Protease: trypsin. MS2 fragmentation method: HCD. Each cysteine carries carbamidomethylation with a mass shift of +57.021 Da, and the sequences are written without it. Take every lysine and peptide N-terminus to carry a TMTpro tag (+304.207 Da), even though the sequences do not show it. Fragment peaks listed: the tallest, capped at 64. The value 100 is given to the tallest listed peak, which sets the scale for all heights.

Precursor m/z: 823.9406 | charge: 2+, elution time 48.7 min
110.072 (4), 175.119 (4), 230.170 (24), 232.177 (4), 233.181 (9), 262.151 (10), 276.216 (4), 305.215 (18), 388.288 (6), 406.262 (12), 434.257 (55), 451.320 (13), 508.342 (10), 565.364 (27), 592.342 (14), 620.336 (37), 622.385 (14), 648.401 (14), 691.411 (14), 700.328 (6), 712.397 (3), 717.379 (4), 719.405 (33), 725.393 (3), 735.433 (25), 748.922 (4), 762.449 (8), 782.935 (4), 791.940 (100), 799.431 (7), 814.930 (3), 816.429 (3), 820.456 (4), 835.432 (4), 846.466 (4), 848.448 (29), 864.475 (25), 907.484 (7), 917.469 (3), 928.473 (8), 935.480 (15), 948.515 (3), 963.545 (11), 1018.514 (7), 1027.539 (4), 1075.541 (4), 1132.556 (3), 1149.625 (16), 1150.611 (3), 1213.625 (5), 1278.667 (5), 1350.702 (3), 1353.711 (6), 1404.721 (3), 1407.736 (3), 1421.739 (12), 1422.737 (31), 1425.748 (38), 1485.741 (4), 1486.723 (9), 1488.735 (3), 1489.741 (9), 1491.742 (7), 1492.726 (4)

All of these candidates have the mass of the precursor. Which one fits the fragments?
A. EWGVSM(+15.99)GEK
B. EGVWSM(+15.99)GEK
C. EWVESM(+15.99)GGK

Which one? C, EWVESM(+15.99)GGK.

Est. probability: 0.99
Identified fragments: [(305.215, "intact tag"), (406.262, "a1+"), (434.257, "b1+"), (451.320, "y1+"), (508.342, "y2+"), (565.364, "y3+"), (592.342, "a2+"), (620.336, "b2+"), (648.401, "y4-CH4SO+"), (691.411, "a3+"), (712.397, "y4+"), (719.405, "b3+"), (735.433, "y5-CH4SO+"), (791.940, "prec-CH4SO++"), (799.431, "y5+"), (814.930, "prec-H2O++"), (820.456, "a4+"), (848.448, "b4+"), (864.475, "y6-CH4SO+"), (907.484, "a5+"), (917.469, "b5-H2O+"), (928.473, "y6+"), (935.480, "b5+"), (963.545, "y7-CH4SO+"), (1018.514, "b6-CH4SO+"), (1027.539, "y7+"), (1075.541, "b7-CH4SO+"), (1132.556, "b8-CH4SO+"), (1149.625, "y8-CH4SO+"), (1213.625, "y8+")]